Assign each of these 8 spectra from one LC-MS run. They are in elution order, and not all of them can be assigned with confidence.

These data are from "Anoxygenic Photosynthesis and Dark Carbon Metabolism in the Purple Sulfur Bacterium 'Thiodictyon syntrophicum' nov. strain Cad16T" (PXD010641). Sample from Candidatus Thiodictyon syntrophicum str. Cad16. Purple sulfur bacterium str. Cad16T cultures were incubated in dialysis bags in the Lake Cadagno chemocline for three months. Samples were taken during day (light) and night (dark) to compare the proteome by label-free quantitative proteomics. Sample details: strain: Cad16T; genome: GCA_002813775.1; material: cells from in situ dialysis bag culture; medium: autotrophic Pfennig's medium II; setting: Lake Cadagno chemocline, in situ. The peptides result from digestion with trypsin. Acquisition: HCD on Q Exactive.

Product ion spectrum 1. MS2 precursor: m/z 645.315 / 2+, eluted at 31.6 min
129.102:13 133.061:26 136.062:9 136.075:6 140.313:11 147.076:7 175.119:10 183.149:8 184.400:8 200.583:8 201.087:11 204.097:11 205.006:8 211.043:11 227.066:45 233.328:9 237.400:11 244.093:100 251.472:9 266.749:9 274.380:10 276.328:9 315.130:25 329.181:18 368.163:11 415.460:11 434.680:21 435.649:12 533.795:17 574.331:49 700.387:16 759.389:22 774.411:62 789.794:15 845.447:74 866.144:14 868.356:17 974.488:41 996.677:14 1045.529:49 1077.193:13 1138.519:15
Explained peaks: y1 (175.12), internal AE (201.09), b2-NH3 (227.07), b2 (244.09), b3 (315.13), y6 (574.33), y8 (774.41), y9 (845.45), y10 (974.49), y11 (1045.53)
Ranked matches:
1) DQAEAEAGAAISR at M+1 (confidence 99%)
Calculated monoisotopic mass: 1287.6055 Da | Taxon: Candidatus Thiodictyon

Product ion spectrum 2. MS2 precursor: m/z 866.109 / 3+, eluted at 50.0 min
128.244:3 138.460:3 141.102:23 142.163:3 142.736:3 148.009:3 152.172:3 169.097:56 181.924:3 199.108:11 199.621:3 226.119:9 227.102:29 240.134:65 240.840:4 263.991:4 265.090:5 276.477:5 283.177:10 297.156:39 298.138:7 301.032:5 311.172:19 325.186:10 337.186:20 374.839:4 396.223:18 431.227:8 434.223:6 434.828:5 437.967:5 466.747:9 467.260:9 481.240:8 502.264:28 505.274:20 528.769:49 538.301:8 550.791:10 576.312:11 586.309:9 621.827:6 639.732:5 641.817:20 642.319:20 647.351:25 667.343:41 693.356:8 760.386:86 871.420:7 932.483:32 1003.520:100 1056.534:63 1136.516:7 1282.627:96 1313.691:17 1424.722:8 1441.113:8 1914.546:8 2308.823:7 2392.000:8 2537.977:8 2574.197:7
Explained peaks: a2 (141.10), b2 (169.10), internal EP-CO (199.11), internal PQ (226.12), internal EP (227.10), internal PAA (240.13), b3 (297.16), internal AEP (298.14), internal AAPA (311.17), internal PQV (325.19), internal PPAA (337.19), b4 (396.22), y4 (434.22), b5 (467.26), internal PAQPS (481.24), internal PPAAPA (505.27), y11(2+) (528.77), b6 (538.30), y13(2+) (641.82), y13(2+) M+1 (642.32), b7 (667.34), y8 (760.39), y9-NH3 (871.42), b10 (932.48), b11 (1003.52), y11 (1056.53), y13 (1282.63), b15 (1313.69)
Ranked matches:
1) APQVAAEPPAAPAAAPEPAQPSAATADK at M+1 (confidence 90%)
Calculated monoisotopic mass: 2594.2976 Da | Taxon: Candidatus Thiodictyon

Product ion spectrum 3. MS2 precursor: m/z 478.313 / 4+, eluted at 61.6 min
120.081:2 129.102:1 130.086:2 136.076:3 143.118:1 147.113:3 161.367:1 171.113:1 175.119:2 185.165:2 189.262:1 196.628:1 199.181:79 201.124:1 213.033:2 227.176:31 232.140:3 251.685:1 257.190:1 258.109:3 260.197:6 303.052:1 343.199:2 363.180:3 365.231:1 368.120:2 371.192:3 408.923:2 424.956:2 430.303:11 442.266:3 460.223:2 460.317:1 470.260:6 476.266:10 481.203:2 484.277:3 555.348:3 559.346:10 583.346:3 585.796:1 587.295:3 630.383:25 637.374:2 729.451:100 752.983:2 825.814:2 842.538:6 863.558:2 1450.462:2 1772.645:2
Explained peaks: -
Ranked matches: not identified

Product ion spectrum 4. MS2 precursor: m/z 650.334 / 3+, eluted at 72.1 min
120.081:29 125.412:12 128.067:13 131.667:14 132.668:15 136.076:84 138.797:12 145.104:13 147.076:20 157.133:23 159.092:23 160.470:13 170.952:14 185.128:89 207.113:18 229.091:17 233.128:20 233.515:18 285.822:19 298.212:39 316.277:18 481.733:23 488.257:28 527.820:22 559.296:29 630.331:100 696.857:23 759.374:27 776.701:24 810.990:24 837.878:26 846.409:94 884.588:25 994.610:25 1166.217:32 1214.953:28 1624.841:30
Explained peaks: imm(Y) (136.08), a2 (157.13), b2 (185.13), b3 (298.21), y4 (488.26), y5 (559.30), y6 (630.33), y7 (759.37), y8 (846.41)
Ranked matches:
1) ALLIDDAVYQSEAAANQR at M+1 (confidence 90%)
Calculated monoisotopic mass: 1946.9698 Da | Taxon: Candidatus Thiodictyon

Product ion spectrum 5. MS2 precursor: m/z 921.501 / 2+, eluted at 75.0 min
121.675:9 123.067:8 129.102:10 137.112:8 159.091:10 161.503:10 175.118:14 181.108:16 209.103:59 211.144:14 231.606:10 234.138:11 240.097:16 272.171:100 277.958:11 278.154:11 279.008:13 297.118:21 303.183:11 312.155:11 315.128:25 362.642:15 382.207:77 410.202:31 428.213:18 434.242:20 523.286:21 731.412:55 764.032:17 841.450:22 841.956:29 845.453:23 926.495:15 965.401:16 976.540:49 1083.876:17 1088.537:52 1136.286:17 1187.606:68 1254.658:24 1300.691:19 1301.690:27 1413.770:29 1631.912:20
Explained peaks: y1-H2O (129.10), b2-H2O (240.10), y2 (278.15), b3-H2O (297.12), b3 (315.13), b4-H2O (410.20), b4 (428.21), y4 (434.24), b5-H2O (523.29), y7 (731.41), y8 (845.45), y10 (1088.54), y11 (1187.61), y12 (1300.69), y12 M+1 (1301.69), y13 (1413.77)
Ranked matches:
1) EQGILLVDQNPTVGVMK at M+1 (confidence 99%)
Calculated monoisotopic mass: 1839.9764 Da | Taxon: Candidatus Thiodictyon

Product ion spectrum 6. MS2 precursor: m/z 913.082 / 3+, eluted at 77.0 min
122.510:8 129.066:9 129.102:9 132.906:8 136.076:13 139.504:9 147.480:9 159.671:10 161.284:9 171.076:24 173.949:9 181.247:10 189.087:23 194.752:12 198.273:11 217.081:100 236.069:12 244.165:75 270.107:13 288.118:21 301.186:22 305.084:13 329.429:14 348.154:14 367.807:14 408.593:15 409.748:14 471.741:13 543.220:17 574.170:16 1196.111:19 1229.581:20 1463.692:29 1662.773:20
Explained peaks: y1-H2O (129.10), imm(Y) (136.08), a2 (189.09), b2 (217.08), y2 (244.17), b3-H2O (270.11), b3 (288.12), y11-CH4SO (1229.58), y13 (1463.69)
Ranked matches:
1) TDANNTNEYHLGLGYDVM(+15.99)GYFTPK at M+1 (confidence 60%)
2) other (confidence 40%)

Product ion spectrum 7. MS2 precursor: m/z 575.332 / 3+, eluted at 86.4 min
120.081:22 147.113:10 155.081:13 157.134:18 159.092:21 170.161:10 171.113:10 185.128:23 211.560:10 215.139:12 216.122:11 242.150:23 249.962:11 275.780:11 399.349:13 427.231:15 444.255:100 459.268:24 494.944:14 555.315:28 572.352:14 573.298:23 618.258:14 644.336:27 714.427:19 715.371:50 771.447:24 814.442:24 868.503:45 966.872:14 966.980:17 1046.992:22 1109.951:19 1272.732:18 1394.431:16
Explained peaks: a2 (215.14), internal LAG (242.15), y4-NH3 (427.23), y4 (444.26), b5 (555.32), y5 (573.30), y6 (644.34), y7 (715.37), y8 (814.44)
Ranked matches:
1) EIALQLAGIVAAEPATR at M+1 (confidence 90%)
Calculated monoisotopic mass: 1721.9676 Da | Taxon: Candidatus Thiodictyon

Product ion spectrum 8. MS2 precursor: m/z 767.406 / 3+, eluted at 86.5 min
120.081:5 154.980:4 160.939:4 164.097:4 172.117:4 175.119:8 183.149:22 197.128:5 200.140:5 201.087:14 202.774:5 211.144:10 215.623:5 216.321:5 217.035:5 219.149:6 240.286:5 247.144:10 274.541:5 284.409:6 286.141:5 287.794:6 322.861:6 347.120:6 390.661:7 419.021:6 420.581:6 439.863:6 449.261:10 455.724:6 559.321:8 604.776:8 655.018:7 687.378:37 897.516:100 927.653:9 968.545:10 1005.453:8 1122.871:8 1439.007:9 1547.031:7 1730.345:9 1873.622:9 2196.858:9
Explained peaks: y1 (175.12), internal PL-CO (183.15), b2 (201.09), internal PL (211.14), y9(2+) (449.26), y5 (559.32), y7 (687.38), y9 (897.52), y10 (968.55)
Ranked matches:
1) AEVDVTLQM(+15.99)QSLAPLGAGLVDR at M+1 (confidence 90%)
Calculated monoisotopic mass: 2298.1889 Da | Taxon: Candidatus Thiodictyon